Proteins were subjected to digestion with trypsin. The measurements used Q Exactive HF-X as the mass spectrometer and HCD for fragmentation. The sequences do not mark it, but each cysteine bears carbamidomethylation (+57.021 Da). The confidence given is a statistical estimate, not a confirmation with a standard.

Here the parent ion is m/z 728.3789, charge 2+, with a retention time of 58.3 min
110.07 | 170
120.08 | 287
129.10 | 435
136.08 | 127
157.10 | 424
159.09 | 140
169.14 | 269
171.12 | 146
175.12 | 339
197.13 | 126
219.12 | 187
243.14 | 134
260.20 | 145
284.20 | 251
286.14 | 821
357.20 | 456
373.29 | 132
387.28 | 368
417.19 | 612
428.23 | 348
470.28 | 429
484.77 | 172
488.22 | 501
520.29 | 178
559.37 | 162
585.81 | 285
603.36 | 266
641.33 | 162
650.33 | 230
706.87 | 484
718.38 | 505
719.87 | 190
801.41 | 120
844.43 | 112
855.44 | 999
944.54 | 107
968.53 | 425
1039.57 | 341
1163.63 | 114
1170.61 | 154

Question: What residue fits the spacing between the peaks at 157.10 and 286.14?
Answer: Gap of 129.04 observed, consistent with residue mass 129.04 for glutamate (E).

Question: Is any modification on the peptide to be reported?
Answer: Yes, this peptide carries carbamylation on the N-terminus.

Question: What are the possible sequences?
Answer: [+43.0058]-IEMALHDTDVLR 90%

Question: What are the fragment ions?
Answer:
* 175.12 = y1 +R
* 387.28 = y3 +VL
* 603.36 = y5 +TD
* 718.38 = y6 +D
* 855.44 = y7 +H
* 428.23 = y7++
* 968.53 = y8 +L
* 484.77 = y8++
* 1039.57 = y9 +A
* 520.29 = y9++
* 1170.61 = y10 +M
* 585.81 = y10++
* 650.33 = y11++ +E
* 157.10 = b1 +[+43.0058]-I
* 286.14 = b2 +E
* 417.19 = b3 +M
* 488.22 = b4 +A
* 641.33 = y11-H2O++
* 129.10 = a1
* 719.87 = precursor-NH3++
* 110.07 = immonium H

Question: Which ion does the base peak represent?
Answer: m/z 855.44, ion y7, the last 7 residues (HDTDVLR), charge 1+.

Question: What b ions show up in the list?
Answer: b1, b2, b3 and b4.

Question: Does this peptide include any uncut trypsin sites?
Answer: Missed sites: 0.

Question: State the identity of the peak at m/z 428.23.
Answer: m/z 428.23 = y7++; the last 7 residues (HDTDVLR), charge 2+.